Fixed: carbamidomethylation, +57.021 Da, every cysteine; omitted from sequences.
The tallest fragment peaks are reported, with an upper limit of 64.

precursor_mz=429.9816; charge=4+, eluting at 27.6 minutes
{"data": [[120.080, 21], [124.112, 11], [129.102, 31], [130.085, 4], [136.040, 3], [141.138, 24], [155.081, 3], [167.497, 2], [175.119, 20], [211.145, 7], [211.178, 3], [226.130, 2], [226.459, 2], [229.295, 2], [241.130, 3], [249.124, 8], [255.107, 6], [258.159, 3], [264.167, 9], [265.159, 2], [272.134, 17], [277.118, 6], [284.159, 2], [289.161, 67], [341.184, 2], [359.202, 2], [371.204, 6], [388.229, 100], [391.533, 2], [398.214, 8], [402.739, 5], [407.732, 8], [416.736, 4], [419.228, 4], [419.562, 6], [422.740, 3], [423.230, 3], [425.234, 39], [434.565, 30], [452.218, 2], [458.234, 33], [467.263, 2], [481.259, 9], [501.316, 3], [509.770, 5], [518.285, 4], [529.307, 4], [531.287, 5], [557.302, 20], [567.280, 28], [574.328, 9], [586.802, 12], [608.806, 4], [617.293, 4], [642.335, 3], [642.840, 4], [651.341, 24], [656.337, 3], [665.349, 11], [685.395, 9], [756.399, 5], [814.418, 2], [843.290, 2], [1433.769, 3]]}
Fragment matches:
ion	m/z
imm F	120.080
y1	175.119
b2-NH3	241.130
internal-FE-CO	249.124
b2	258.159
y2-NH3	272.134
internal-FE	277.118
y2	289.161
y6-H2O++	341.184
y3-NH3	371.204
y3	388.229
b7-H2O++	407.732
b7++	416.736
b4	458.234
b8++	481.259
y4	501.316
b9++	509.770
a5	529.307
b5	557.302
b10++	567.280
b11++	608.806
b12-H2O++	656.337
b12++	665.349
b6	685.395
y7	756.399
Peptide call: TRAEVKFEGDT[Dehydrated]LVNR
Probability: 0.80
Alternatives: TRAEVKFEGD[Dehydrated]TLVNR [0.10]
Positional isomers that this scan does not fully resolve.

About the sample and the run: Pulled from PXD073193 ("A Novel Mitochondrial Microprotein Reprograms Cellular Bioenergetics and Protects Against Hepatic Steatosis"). The analysed material came from Homo sapiens. The sample: extract: immunoprecipitate, in-gel tryptic digest. The digesting enzyme was trypsin. Acquisition details: instrument Orbitrap Exploris 480, fragmentation HCD.